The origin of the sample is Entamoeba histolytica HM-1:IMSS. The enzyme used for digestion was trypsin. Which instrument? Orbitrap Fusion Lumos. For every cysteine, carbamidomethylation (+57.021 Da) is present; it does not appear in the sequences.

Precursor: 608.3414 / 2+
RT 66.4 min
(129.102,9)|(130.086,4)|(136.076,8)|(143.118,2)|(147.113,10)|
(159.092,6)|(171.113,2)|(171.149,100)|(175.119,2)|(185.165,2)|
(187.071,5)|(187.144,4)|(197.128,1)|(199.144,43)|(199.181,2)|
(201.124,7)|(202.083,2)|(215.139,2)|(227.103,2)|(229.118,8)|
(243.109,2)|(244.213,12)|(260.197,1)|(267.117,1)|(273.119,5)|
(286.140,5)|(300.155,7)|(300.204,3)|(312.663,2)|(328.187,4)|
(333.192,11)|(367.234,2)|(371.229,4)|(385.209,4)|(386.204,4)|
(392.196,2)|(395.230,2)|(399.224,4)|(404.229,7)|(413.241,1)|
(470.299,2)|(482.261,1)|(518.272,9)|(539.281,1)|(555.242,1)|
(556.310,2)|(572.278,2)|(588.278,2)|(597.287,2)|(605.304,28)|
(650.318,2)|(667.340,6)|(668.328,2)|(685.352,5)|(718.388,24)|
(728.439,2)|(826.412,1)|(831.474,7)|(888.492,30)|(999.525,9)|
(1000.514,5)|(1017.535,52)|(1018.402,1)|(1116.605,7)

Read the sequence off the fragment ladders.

The precursor's neutral mass is 1214.668 Da, given m/z 608.3414 and charge 2+.

Reading the y ions from the C-terminus, with water plus a proton (19.018) as the start:
y1 147.113: +128.095 = K
y2 333.192: +186.079 = W
y3 404.229: +71.037 = A
y4 518.272: +114.043 = N
y5 605.304: +87.032 = S
y6 718.388: +113.084 = L/I
y7 831.474: +113.086 = L/I
y8 888.492: +57.018 = G
y9 1017.535: +129.043 = E
y10 1116.605: +99.070 = V
Whole peptide (MH+) minus the last y ion: 99.07 = V

From a start of one proton (1.007), the b ions read from the N-terminal end:
b2 199.144: +198.137 = a mass that would fit V + V
b3 328.187: +129.043 = E
b4 385.209: +57.022 = G

The match is VVEGLLSNAWK (calculated mass 1214.666 Da). Caveat: nothing in these steps tells L from I.

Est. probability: 0.99
Identified fragments: 129.102 [y1-H2O] | 130.086 [y1-NH3] | 143.118 [int GL-CO] | 147.113 [y1] | 159.092 [imm. W] | 171.113 [int GL] | 171.149 [a2] | 187.071 [int EG] | 199.144 [b2] | 201.124 [int LS] | 202.083 [int SN] | 229.118 [int VE] | 273.119 [int SNA] | 286.140 [int VEG] | 300.155 [int EGL] | 328.187 [b3] | 333.192 [y2] | 371.229 [int GLLS] | 385.209 [b4] | 386.204 [int LSNA] | 399.224 [int VEGL] | 404.229 [y3] | 413.241 [int EGLL] | 518.272 [y4] | 588.278 [y5-NH3] | 605.304 [y5] | 718.388 [y6] | 831.474 [y7] | 888.492 [y8] | 999.525 [y9-H2O] | 1000.514 [y9-NH3] | 1017.535 [y9] | 1116.605 [y10]